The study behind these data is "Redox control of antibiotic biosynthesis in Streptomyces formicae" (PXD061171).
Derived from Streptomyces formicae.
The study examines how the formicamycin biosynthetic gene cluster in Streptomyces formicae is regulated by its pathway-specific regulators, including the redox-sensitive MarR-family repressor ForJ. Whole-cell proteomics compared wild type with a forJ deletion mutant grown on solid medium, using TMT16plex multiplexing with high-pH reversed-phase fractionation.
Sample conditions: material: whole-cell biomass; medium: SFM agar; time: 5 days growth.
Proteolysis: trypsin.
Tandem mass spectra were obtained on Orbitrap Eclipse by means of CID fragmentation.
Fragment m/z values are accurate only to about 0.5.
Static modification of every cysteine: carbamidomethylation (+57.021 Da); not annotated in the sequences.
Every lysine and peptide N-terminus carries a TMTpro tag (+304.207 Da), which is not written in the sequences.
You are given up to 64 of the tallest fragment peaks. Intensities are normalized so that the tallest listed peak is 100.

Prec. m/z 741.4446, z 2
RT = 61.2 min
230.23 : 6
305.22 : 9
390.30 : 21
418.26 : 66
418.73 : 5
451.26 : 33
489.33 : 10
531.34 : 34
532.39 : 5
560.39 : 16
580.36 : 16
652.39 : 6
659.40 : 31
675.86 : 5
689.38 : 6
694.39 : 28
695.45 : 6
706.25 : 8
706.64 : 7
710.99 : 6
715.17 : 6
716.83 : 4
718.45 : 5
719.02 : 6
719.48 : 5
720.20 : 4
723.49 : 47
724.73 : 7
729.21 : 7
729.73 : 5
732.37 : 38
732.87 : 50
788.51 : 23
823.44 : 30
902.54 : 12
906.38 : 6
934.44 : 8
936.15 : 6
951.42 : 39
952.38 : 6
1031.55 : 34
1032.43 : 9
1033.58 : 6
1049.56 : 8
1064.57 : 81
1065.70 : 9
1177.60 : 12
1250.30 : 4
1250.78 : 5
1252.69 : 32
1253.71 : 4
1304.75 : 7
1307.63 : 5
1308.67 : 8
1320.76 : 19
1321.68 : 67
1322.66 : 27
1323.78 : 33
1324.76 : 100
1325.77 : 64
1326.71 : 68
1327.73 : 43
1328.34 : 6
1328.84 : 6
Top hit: LLQENEK (confidence 0.99)
Molecular formula: C53[13C]14H114N12[15N]4O20
Calculated mass: 1480.8746 Da
Error: +0.0 ppm
Intensity explained: 41%
Backbone bonds with an ion: 6 of 6
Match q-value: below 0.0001
Protein: Isoleucine--tRNA ligase (ileS, A0A291Q6K4)
Residues: 421-427
Residues whose order the peaks leave open: none
Ions assigned: {"a(1)": 390.30, "b(1)": 418.26, "y(1)": 451.26, "b(2)": 531.34, "b(2) 13C": 532.39, "y(2)": 580.36, "b(3)": 659.40, "y(3)": 694.39, "y(3) 13C": 695.45, "p-H2O^2": 732.37, "b(4)": 788.51, "y(4)": 823.44, "b(5)": 902.54, "y(5)-NH3": 934.44, "y(5)": 951.42, "y(5) 13C": 952.38, "b(6)": 1031.55, "b(6) 13C": 1032.43, "y(6)": 1064.57, "y(6) 13C": 1065.70}